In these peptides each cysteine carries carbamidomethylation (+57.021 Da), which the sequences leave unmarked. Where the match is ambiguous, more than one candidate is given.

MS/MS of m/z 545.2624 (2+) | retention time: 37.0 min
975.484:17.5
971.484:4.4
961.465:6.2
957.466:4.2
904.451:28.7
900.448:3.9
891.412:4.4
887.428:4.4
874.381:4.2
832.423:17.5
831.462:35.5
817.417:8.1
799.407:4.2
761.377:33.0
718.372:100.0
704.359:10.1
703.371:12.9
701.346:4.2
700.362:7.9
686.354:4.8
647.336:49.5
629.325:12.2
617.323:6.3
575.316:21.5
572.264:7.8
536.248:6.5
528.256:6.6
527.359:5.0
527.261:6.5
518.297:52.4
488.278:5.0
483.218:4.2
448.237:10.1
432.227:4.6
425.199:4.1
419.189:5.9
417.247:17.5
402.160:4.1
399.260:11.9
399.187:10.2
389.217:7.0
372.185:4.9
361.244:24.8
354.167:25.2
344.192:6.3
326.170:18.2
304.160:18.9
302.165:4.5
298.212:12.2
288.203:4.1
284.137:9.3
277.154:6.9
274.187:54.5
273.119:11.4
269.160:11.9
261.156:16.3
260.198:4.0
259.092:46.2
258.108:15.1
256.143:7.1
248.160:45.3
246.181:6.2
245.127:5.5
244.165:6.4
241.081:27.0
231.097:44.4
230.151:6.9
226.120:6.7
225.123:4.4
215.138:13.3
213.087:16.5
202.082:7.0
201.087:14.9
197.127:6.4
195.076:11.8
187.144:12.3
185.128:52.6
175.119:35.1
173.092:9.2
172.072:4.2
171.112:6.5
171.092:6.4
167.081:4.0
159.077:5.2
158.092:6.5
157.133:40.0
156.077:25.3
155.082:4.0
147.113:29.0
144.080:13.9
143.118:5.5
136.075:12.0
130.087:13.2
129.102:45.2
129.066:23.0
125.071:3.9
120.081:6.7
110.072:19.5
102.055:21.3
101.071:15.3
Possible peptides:
1) GAEAGSVVDER, probability 0.90
Monoisotopic mass: 1088.5098 Da; Precursor mass error: +0.4 ppm; Explained intensity: 16%; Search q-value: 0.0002; Protein: Ribitol 5-phosphate transferase FKRP (Fkrp, Q8CG64); Observed mass: 1088.510 Da
Ion assignments: 101.07 a2, 102.06 imm(E), 129.07 b2, 158.09 y1-NH3, 175.12 y1, 258.11 b3, 304.16 y2, 372.19 y7-H2O^2, 402.16 y3-NH3, 419.19 y3, 536.25 p-H2O^2, 572.26 b7, 617.32 y5, 686.35 y6-H2O, 704.36 y6, 761.38 y7, 832.42 y8, 961.47 y9
Likely interfering peptide: IASNQSVDVR, 2+, precursor 544.79. Ions: 185.13 b2, 274.19 y2, 389.22 y3, 575.32 y5, 700.36 b7, 703.37 y6, 817.42 y7, 904.45 y8, 975.48 y9

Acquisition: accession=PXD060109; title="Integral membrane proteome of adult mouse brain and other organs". The analysed material came from Mus musculus. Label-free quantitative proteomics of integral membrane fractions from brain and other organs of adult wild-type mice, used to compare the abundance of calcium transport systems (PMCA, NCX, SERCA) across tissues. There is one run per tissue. Sample conditions: genotype: wild type; material: intestine; extract: integral membrane fraction (carbonate-extracted); time: adult. The protein sample was treated with trypsin for digestion.